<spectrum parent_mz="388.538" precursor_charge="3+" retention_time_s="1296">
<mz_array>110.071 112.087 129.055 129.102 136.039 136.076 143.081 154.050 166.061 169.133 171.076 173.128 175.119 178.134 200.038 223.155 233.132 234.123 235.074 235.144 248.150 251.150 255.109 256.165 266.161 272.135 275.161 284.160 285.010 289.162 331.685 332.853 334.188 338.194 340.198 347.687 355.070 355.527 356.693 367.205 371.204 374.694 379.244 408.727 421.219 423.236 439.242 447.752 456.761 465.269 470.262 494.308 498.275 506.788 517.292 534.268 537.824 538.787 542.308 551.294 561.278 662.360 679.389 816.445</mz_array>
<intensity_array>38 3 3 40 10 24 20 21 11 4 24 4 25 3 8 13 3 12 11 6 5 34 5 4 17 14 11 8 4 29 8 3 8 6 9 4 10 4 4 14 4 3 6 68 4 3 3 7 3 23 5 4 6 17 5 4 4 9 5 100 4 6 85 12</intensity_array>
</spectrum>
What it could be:
#1 SM(ox)LHKYVNR (prob. 99%)
Modified residues: oxidation on M2
Formula: C50H82N16O14S
Share of listed intensity explained: 70%
Cleavages seen: 7 of 8
Source protein: Calcium homeostasis modulator protein 6 (CALHM6, Q5R3K3)
Measured neutral mass: 1162.592 Da
Annotation: {"110.071": "imm. H", "112.087": "imm. R-NH3", "136.076": "imm. Y", "171.076": "b2-CH4SO", "175.119": "y1", "223.155": "internal LH-CO", "235.074": "b2", "251.150": "internal LH", "266.161": "internal HK", "272.135": "y2-NH3", "284.160": "b3-CH4SO", "289.162": "y2", "331.685": "y5-NH3^2+", "340.198": "y5^2+", "367.205": "p-CH4SO^3+", "371.204": "y3-NH3", "379.244": "internal LHK", "408.727": "y6^2+", "421.219": "b4-CH4SO", "456.761": "y7-NH3^2+", "465.269": "y7^2+", "506.788": "y8-CH4SO^2+", "534.268": "y4-NH3", "538.787": "y8^2+", "542.308": "internal LHKY", "551.294": "y4", "662.360": "y5-NH3", "679.389": "y5", "816.445": "y6"}

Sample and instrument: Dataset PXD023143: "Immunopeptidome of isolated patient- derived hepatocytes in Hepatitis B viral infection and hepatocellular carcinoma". This one is from Homo sapiens. No protease was added before measurement. Instrument used: Orbitrap Fusion Lumos. Fragmentation used: HCD.